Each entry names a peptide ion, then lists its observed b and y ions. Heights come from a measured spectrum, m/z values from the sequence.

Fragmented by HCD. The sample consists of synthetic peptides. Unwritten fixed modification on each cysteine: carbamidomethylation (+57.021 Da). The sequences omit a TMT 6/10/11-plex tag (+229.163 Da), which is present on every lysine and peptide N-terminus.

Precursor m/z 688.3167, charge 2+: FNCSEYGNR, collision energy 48
```text
pk 175.119 1.000 [y1]
pk 289.162 0.070 [y2]
pk 346.183 0.140 [y3]
pk 377.239 0.390 [b1]
pk 491.282 0.290 [b2]
pk 509.247 0.250 [y4]
pk 638.289 0.030 [y5]
pk 651.312 0.170 [b3]
pk 725.321 0.040 [y6]
pk 738.344 0.140 [b4]
pk 867.387 0.140 [b5]
pk 885.352 0.030 [y7]
pk 999.395 0.030 [y8]
```

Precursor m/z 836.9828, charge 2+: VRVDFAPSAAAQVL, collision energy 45
```text
pk 132.102 0.130 [y1]
pk 231.170 0.170 [y2]
pk 329.239 0.110 [b1]
pk 485.340 0.100 [b2]
pk 507.800 0.400 [b7++]
pk 551.316 1.000 [b8++]
pk 572.340 0.060 [y6]
pk 584.408 0.070 [b3]
pk 586.835 0.640 [b9++]
pk 622.353 0.300 [b10++]
pk 699.435 0.620 [b4]
pk 846.503 0.160 [b5]
pk 917.541 0.290 [b6]
pk 1101.625 0.130 [b8]
pk 1172.662 0.120 [b9]
pk 1243.700 0.050 [b10]
pk 1314.737 0.060 [b11]
```

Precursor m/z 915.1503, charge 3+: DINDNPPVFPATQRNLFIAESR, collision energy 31
```text
pk 262.151 0.600 [y2]
pk 345.197 0.200 [b1]
pk 687.351 0.800 [b4]
pk 801.394 0.600 [b5]
pk 972.029 0.600 [y17++]
pk 1029.050 1.000 [y18++]
pk 1143.585 0.200 [y20++]
pk 1241.636 0.600 [b9]
```

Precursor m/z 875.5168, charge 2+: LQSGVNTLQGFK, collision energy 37
```text
pk 343.254 0.970 [b1]
pk 376.276 0.810 [y1]
pk 471.313 0.760 [b2]
pk 523.344 0.320 [y2]
pk 558.345 0.330 [b3]
pk 580.366 1.000 [y3]
pk 615.366 0.560 [b4]
pk 708.424 0.580 [y4]
pk 714.435 0.430 [b5]
pk 821.508 0.310 [y5]
pk 828.478 0.470 [b6]
pk 922.556 0.230 [y6]
pk 929.525 0.460 [b7]
pk 1036.599 0.320 [y7]
pk 1042.609 0.270 [b8]
pk 1135.667 0.080 [y8]
pk 1170.668 0.260 [b9]
pk 1192.689 0.160 [y9]
pk 1227.689 0.120 [b10]
pk 1279.721 0.210 [y10]
pk 1374.758 0.090 [b11]
pk 1407.779 0.160 [y11]
```

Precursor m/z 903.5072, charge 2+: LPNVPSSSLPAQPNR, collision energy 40
```text
pk 175.119 0.210 [y1]
pk 289.162 0.010 [y2]
pk 343.254 1.000 [b1]
pk 386.215 0.260 [y3]
pk 440.307 0.060 [b2]
pk 514.273 0.050 [y4]
pk 554.350 0.380 [b3]
pk 585.310 0.030 [y5]
pk 653.418 0.220 [b4]
pk 682.363 0.320 [y6]
pk 795.447 0.080 [y7]
pk 837.503 0.010 [b6]
pk 882.479 0.060 [y8]
pk 924.535 0.020 [b7]
pk 969.511 0.060 [y9]
pk 1011.567 0.050 [b8]
pk 1056.543 0.070 [y10]
pk 1124.651 0.030 [b9]
pk 1153.596 0.490 [y11]
pk 1252.664 0.050 [y12]
pk 1366.707 0.030 [y13]
pk 1463.760 0.290 [y14]
```

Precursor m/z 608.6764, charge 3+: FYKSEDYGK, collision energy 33
```text
pk 376.276 0.080 [y1]
pk 377.239 0.100 [b1]
pk 433.297 0.090 [y2]
pk 449.284 0.090 [b3++]
pk 492.800 0.090 [b4++]
pk 540.302 0.050 [b2]
pk 557.321 0.190 [b5++]
pk 596.361 0.510 [y3]
pk 614.834 1.000 [b6++]
pk 642.864 0.090 [y7++]
pk 696.366 0.040 [b7++]
pk 711.387 0.120 [y4]
pk 724.395 0.180 [y8++]
pk 840.430 0.030 [y5]
pk 927.462 0.060 [y6]
pk 1228.661 0.020 [b6]
```

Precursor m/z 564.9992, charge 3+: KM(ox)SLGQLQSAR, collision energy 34
```text
pk 175.119 0.500 [y1]
pk 294.218 0.167 [b1++]
pk 560.333 1.000 [b6++]
pk 616.875 0.167 [b7++]
pk 759.411 0.333 [y7]
```

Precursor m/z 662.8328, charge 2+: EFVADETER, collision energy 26
```text
pk 175.119 0.460 [y1]
pk 304.162 0.020 [y2]
pk 359.213 0.290 [b1]
pk 405.209 0.270 [y3]
pk 506.281 0.120 [b2]
pk 534.252 1.000 [y4]
pk 605.350 0.170 [b3]
pk 649.279 0.040 [y5]
pk 676.387 0.140 [b4]
pk 720.316 0.120 [y6]
pk 791.414 0.960 [b5]
pk 819.384 0.090 [y7]
pk 920.456 0.320 [b6]
pk 966.453 0.200 [y8]
pk 1021.504 0.090 [b7]
pk 1150.547 0.260 [b8]
```

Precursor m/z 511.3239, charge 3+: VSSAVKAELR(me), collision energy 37
```text
pk 189.135 0.350 [y1]
pk 302.219 0.620 [y2]
pk 329.239 0.130 [b1]
pk 416.271 0.050 [b2]
pk 430.282 0.020 [y5++]
pk 431.261 0.010 [y3]
pk 479.816 0.020 [y6++]
pk 502.298 0.040 [y4]
pk 503.303 0.060 [b3]
pk 515.335 0.050 [y7++]
pk 515.837 0.160 [b6++]
pk 551.355 0.150 [b7++]
pk 558.851 0.030 [y8++]
pk 574.340 0.100 [b4]
pk 602.367 0.390 [y9++]
pk 615.877 1.000 [b8++]
pk 672.419 0.210 [b9++]
pk 673.408 0.100 [b5]
pk 1203.726 0.030 [y9]
```

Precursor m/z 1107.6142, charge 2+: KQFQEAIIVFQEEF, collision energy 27
```text
pk 166.086 0.030 [y1]
pk 295.129 0.010 [y2]
pk 424.171 0.040 [y3]
pk 552.230 0.060 [y4]
pk 587.428 0.030 [b1]
pk 652.392 0.480 [b7++]
pk 699.298 0.090 [y5]
pk 708.934 0.870 [b8++]
pk 715.487 0.020 [b2]
pk 758.469 1.000 [b9++]
pk 798.367 0.040 [y6]
pk 832.003 0.260 [b10++]
pk 862.555 0.020 [b3]
pk 896.032 0.250 [b11++]
pk 911.451 0.020 [y7]
pk 960.553 0.290 [b12++]
pk 990.614 0.020 [b4]
pk 1025.075 0.270 [b13++]
pk 1119.656 0.040 [b5]
pk 1190.693 0.050 [b6]
pk 1303.777 0.120 [b7]
pk 1416.861 0.120 [b8]
pk 1515.930 0.120 [b9]
pk 1662.998 0.030 [b10]
```

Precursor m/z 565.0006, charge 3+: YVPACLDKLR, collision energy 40
```text
pk 175.119 0.510 [y1]
pk 288.203 0.060 [y2]
pk 323.234 0.470 [y3++]
pk 380.748 0.060 [y4++]
pk 393.234 0.830 [b1]
pk 437.290 0.050 [y5++]
pk 492.302 1.000 [b2]
pk 517.305 0.020 [y6++]
pk 552.823 0.040 [y7++]
pk 589.355 0.040 [b3]
pk 601.350 0.590 [y8++]
pk 645.461 0.140 [y3]
pk 650.884 0.150 [y9++]
pk 660.392 0.340 [b4]
pk 703.399 0.080 [b8++]
pk 759.941 0.080 [b9++]
pk 820.422 0.100 [b5]
pk 873.572 0.060 [y5]
pk 933.507 0.020 [b6]
pk 1033.603 0.060 [y6]
pk 1048.533 0.150 [b7]
pk 1104.640 0.080 [y7]
pk 1201.693 0.420 [y8]
pk 1300.761 0.030 [y9]
```

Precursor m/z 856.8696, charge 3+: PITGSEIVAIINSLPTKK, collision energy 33
```text
pk 367.270 0.020 [y2++]
pk 376.276 0.130 [y1]
pk 440.307 0.110 [b2]
pk 466.321 0.570 [y4++]
pk 522.863 0.130 [y5++]
pk 541.355 0.060 [b3]
pk 566.379 0.120 [y6++]
pk 598.376 0.030 [b4]
pk 623.400 0.140 [y7++]
pk 679.942 0.170 [y8++]
pk 685.408 0.030 [b5]
pk 733.534 0.030 [y2]
pk 736.484 0.080 [y9++]
pk 772.003 0.080 [y10++]
pk 814.451 0.210 [b6]
pk 821.537 0.050 [y11++]
pk 834.581 0.050 [y3]
pk 878.079 0.050 [y12++]
pk 927.535 0.220 [b7]
pk 931.634 1.000 [y4]
pk 942.600 0.020 [y13++]
pk 986.116 0.020 [y14++]
pk 1014.627 0.050 [y15++]
pk 1026.603 0.150 [b8]
pk 1044.718 0.070 [y5]
pk 1065.151 0.060 [y16++]
pk 1097.167 0.050 [b17++]
pk 1097.640 0.300 [b9]
pk 1131.750 0.090 [y6]
pk 1210.724 0.150 [b10]
pk 1245.793 0.170 [y7]
pk 1323.808 0.050 [b11]
pk 1358.877 0.080 [y8]
```